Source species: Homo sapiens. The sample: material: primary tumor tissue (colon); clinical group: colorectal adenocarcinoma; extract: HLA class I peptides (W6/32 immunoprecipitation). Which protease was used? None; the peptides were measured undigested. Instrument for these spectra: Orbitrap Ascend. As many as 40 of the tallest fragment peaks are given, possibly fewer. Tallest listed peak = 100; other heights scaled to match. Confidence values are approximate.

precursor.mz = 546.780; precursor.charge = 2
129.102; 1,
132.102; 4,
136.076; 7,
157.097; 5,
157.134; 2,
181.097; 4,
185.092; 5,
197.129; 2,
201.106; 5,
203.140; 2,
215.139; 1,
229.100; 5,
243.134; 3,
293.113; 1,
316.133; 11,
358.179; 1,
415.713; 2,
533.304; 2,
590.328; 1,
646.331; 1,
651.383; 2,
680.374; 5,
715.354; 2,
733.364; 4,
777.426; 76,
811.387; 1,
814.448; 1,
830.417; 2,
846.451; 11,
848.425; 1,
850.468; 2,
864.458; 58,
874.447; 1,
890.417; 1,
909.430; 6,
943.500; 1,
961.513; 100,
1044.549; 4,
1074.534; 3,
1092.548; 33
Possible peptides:
1) MPSPFRSSAL (prob. 99%)
Elemental formula: C48H77N13O14S | Calculated monoisotopic mass: 1091.5434 Da | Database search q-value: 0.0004 | Protein match: Protein ITPRID2 (ITPRID2, P28290) | Protein positions: 1038-1047 | Measured neutral mass: 1091.545 Da | Order not fixed by the main ion series: R6-S8
Explained peaks:
129.102; 1 (none),
132.102; 4 (y1),
136.076; 7 (none),
157.097; 5 (int PS-CO),
157.134; 2 (none),
181.097; 4 (none),
185.092; 5 (int PS),
197.129; 2 (none),
201.106; 5 (a2),
203.140; 2 (y2),
215.139; 1 (none),
229.100; 5 (b2),
243.134; 3 (none),
293.113; 1 (none),
316.133; 11 (b3),
358.179; 1 (none),
415.713; 2 (none),
533.304; 2 (y5),
590.328; 1 (none),
646.331; 1 (int PFRSSA),
651.383; 2 (none),
680.374; 5 (y6),
715.354; 2 (none),
733.364; 4 (none),
777.426; 76 (y7),
811.387; 1 (none),
814.448; 1 (none),
830.417; 2 (none),
846.451; 11 (y8-H2O),
848.425; 1 (none),
850.468; 2 (none),
864.458; 58 (y8),
874.447; 1 (none),
890.417; 1 (b8),
909.430; 6 (none),
943.500; 1 (y9-H2O),
961.513; 100 (y9),
1044.549; 4 (none),
1074.534; 3 (none),
1092.548; 33 (precursor)